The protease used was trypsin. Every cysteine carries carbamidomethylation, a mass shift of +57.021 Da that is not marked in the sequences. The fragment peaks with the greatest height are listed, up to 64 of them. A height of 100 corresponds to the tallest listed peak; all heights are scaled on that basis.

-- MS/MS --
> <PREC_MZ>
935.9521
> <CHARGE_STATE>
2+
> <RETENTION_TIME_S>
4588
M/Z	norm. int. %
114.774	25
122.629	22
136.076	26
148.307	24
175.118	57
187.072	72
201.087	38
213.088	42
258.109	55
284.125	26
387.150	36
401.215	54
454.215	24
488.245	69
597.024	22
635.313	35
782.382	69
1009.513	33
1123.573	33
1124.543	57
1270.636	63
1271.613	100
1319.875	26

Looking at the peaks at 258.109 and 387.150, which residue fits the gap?
They sit 129.041 apart, and that matches glutamate (E) (residue mass 129.043).

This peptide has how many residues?
Length: 16 residues.

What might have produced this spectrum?
DAAETLFNNLFFSPER (confident)

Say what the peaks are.
y1 175.118 | b2 187.072 | internal AE 201.087 | b3 258.109 | b4 387.150 | y3 401.215 | y4 488.245 | y5 635.313 | y6 782.382 | y8 1009.513 | y9 1123.573 | y10 1270.636

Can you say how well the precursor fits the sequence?
Theory gives m/z 935.9521; the error is then 0.0 ppm.

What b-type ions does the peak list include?
b2, b3 and b4.

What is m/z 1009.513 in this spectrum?
The signal at m/z 1009.513 is annotated y8: the last 8 residues (NLFFSPER), charge 1+.